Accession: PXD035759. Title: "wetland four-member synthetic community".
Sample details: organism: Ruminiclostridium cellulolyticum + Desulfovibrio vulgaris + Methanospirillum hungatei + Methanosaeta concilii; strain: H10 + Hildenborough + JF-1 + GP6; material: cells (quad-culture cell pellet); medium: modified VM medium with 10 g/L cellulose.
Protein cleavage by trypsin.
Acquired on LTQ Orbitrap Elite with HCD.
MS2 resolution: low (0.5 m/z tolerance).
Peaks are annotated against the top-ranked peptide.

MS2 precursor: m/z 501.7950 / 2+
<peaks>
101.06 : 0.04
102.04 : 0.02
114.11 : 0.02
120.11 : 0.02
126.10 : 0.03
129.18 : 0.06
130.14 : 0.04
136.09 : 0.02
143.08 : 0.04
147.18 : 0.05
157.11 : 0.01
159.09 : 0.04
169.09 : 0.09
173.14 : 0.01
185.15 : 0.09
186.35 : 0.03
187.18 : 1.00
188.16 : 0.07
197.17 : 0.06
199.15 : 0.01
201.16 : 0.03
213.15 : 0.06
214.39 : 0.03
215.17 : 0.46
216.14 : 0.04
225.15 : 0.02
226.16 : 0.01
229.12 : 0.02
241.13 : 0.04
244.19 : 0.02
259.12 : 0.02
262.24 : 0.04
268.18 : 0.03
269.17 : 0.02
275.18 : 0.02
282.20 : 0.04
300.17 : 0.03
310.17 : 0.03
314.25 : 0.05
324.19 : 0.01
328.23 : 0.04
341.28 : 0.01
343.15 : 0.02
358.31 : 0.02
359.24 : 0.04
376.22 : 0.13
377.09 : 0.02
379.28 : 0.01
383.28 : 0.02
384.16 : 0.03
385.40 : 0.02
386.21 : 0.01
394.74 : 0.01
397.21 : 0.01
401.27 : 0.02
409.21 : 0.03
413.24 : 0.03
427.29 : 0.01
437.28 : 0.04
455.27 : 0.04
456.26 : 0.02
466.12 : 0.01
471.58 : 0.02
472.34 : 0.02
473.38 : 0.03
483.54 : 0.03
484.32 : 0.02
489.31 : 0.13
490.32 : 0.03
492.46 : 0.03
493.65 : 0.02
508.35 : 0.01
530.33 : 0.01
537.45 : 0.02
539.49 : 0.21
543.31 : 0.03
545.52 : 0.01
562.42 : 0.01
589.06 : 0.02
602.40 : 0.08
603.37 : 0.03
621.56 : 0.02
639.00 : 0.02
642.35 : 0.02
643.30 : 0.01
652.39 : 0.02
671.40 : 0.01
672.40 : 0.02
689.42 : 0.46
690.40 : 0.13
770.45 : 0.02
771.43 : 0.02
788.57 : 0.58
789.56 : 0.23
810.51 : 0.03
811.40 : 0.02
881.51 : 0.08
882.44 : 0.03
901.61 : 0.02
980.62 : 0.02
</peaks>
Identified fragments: 129.18 = y1-18 | 147.18 = y1 | 187.18 = a2 | 197.17 = b2-18 | 215.17 = b2 | 262.24 = y2 | 314.25 = b3 | 359.24 = y3-17 | 376.22 = y3 | 377.09 = y3 M+1 | 383.28 = b4-18 | 401.27 = b4 | 472.34 = y4-17 | 489.31 = y4 | 490.32 = y4 M+1 | 602.40 = y5 | 603.37 = y5 M+1 | 689.42 = y6 | 690.40 = y6 M+1 | 788.57 = y7 | 789.56 = y7 M+1
Sequence: TLVSIINDK - 0.99
Elemental formula: C44H79N11O15
Calculated monoisotopic mass: 1001.5757 Da
Share of listed intensity explained: 62%
Bonds covered: 7 of 8
From protein: Protein translocase subunit SecA (secA, B8I4V4)
Position in protein: 16-24
Neutral mass: 1001.575 Da
Stretches of unproven order: T1-L2